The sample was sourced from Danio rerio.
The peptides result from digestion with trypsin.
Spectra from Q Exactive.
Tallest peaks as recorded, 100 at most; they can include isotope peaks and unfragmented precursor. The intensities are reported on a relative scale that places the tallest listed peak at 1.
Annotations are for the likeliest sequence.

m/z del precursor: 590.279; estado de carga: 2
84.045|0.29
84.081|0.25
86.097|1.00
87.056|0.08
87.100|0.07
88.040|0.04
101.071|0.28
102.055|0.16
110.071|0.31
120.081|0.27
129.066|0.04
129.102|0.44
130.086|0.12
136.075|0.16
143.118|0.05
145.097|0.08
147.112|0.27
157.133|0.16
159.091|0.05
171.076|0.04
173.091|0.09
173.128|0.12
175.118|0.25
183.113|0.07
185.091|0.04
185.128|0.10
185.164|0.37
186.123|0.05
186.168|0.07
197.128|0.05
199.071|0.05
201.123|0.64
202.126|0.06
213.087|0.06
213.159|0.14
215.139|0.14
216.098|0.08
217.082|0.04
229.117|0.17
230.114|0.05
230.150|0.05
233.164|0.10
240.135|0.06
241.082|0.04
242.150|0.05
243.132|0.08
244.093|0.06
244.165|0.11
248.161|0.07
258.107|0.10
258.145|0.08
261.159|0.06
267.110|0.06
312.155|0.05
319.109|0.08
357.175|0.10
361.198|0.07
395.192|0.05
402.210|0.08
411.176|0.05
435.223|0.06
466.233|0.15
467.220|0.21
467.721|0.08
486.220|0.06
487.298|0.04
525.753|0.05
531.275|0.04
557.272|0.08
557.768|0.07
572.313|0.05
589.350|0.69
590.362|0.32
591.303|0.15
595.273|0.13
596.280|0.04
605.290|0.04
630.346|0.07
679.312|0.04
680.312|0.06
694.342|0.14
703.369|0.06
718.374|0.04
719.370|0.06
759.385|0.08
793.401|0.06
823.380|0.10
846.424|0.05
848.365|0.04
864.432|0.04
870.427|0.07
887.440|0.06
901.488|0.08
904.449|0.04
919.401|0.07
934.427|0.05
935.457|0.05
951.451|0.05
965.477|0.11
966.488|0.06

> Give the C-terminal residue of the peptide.
Lysine (K)

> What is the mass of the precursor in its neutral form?
1178.543 Da, i.e. (m/z − 1.00728) × 2.

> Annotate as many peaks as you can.
84.045,imm. E-H2O
84.081,imm. K-NH3
86.097,imm. L/I
87.100,imm. L/I isotope
88.040,a1
101.071,imm. Q
102.055,imm. E
129.102,y1-H2O
130.086,y1-NH3
147.112,y1
201.123,a2
202.126,a2 isotope
229.117,b2
230.150,y2-H2O
248.161,y2
357.175,b3
395.192,y3
466.233,y4
467.220,y8-H2O++
467.721,y8-H2O++ isotope
486.220,b4
531.275,y5-CH4SO
595.273,y5
596.280,y5 isotope
630.346,y6-CH4SO
694.342,y6
759.385,y7-CH4SO
823.380,y7
887.440,y8-CH4SO
934.427,y8-NH3
951.451,y8

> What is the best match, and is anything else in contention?
DIQEVEAM[Oxidation]TK
ID confidence: very strong

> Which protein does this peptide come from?
Leucine-rich PPR motif-containing protein, mitochondrial (lrpprc, A0A8N1TT16), residues 1198 to 1207.

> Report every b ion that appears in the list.
b2, b3 and b4.

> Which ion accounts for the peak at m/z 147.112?
Assignment for m/z 147.112: y1, i.e. the last residue (K), charge 1+.